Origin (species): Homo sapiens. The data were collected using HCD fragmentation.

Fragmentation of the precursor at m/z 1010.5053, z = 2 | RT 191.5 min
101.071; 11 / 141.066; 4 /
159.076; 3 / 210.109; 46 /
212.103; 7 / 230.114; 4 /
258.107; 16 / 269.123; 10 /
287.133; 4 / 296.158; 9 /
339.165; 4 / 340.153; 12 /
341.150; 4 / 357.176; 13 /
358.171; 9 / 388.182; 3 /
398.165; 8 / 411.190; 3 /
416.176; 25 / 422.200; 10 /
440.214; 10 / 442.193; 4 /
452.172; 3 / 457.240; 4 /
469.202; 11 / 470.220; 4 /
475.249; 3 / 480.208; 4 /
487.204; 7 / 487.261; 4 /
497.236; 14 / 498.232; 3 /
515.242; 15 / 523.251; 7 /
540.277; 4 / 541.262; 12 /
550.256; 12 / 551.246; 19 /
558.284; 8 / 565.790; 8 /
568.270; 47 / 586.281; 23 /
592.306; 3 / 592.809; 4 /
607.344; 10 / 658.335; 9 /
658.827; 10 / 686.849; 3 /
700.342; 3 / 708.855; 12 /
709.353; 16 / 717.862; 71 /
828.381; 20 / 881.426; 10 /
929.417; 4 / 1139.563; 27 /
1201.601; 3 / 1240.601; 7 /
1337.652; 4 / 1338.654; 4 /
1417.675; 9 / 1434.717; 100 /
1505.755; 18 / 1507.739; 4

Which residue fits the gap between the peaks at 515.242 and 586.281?
Gap 71.039: alanine (A), residue mass 71.037.

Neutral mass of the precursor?
2018.996 Da. Working: subtract the proton mass 1.00728 from the m/z, then multiply by 2.

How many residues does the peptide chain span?
It contains 20 residues.

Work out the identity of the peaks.
- 828.38: y8
- 929.42: y9
- 1139.56: y11
- 1240.60: y12
- 1337.65: y13
- 1434.72: y14
- 717.86: y14²⁺
- 1505.76: y15
- 159.08: b2
- 287.13: b3
- 416.18: b4
- 515.24: b5
- 586.28: b6
- 881.43: b9
- 388.18: y4-H2O
- 1417.68: y14-NH3
- 708.86: y14-H2O²⁺
- 709.35: y14-NH3²⁺
- 141.07: b2-H2O
- 269.12: b3-H2O
- 398.17: b4-H2O
- 497.24: b5-H2O
- 568.27: b6-H2O
- 558.28: a6
- 212.10: int. TQ-H2O
- 230.11: int. TQ
- 258.11: int. QE
- 296.16: int. PPT
- 339.17: int. QEV-H2O
- 357.18: int. QEV
- 607.34: int. PPTPLT
- 101.07: imm(Q)
- 1338.65: y13+i

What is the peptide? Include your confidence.
GTQEVAPPTPLTPTSHTANT
Posterior probability: 99%

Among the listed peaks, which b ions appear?
b2, b3, b4, b5, b6 and b9.